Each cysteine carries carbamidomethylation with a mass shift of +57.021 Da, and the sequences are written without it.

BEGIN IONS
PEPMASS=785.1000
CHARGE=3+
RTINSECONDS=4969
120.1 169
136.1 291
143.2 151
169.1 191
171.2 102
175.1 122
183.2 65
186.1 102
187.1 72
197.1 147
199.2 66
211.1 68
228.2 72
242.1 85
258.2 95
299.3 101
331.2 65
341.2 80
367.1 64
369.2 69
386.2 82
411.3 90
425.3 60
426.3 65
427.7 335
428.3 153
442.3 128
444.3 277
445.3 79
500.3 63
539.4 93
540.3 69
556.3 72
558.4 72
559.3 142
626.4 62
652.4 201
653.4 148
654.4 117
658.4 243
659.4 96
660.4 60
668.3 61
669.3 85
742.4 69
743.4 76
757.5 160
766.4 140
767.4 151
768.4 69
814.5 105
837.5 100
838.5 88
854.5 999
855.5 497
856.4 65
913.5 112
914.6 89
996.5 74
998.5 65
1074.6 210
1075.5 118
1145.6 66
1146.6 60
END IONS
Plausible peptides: not identified

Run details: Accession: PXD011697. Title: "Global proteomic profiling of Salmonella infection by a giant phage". The sample was sourced from Salmonella phage SPN3US. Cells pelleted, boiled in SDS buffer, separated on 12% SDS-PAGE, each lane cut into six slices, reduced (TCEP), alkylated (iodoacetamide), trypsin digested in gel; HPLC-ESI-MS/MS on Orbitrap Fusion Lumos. The sample: material: cells; medium: M9CA medium with glucose. Enzyme: trypsin. Instrument: Orbitrap Fusion Lumos. Fragment masses are of low resolution, good to about 0.5 m/z.